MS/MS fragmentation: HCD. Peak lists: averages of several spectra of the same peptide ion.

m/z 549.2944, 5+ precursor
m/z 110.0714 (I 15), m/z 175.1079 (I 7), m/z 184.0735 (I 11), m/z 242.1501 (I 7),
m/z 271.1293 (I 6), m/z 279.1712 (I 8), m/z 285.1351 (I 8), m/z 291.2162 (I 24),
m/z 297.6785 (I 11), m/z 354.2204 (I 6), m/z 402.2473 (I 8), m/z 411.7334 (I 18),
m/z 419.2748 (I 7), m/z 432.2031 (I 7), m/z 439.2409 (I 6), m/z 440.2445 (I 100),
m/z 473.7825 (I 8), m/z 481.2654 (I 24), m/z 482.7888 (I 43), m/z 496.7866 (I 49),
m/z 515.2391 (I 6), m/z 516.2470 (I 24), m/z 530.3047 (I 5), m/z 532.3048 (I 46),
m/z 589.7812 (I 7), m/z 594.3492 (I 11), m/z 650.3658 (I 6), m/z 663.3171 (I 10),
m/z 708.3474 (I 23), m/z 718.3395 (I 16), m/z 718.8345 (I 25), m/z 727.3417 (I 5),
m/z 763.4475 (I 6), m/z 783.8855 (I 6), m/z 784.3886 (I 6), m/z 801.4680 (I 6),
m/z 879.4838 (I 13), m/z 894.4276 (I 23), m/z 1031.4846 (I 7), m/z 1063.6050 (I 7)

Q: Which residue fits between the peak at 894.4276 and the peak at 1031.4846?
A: Measured gap 137.0570 versus residue mass 137.0589: a match to histidine (H).

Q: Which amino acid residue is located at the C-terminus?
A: Lysine, written K.

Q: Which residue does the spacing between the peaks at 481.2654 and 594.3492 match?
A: The gap equals 113.0838 and corresponds to leucine or isoleucine (L/I), which has a residue mass of 113.0841.

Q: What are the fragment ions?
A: 291.2162 is y1; 419.2748 is y2; 708.3474 is y4; 894.4276 is y5; 1031.4846 is y6; 516.2470 is y6++; 589.7812 is y7++; 663.3171 is y8++; 727.3417 is y9++; 783.8855 is y10++; 481.2654 is b3; 594.3492 is b4; 297.6785 is b4++; 354.2204 is b5++; 411.7334 is b6++; 879.4838 is b7; 440.2445 is b7++; 496.7866 is b8++; 1063.6050 is b9; 532.3048 is b9++; 402.2473 is y2-NH3; 530.3047 is y3-H2O; 718.3395 is y9-H2O++; 718.8345 is y9-NH3++; 242.1501 is LQ internal; 285.1351 is FH internal; 432.2031 is FFH internal; 110.0714 is imm(H); 784.3886 is y10++ iso1

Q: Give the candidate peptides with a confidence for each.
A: [iTRAQ4plex]-QAHILDGLALLQFFHWC[Carbamidomethyl]EQK[iTRAQ4plex] - secure, 99%

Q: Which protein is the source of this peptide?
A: Aminopeptidase P (APP, A0A144A2H0), residues 485 to 504.

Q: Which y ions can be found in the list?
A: y1, y2, y4, y5, y6, y7, y8, y9 and y10.

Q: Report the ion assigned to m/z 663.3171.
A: The m/z 663.3171 peak is y8++, meaning the last 8 residues (FFHWCEQK), charge 2+.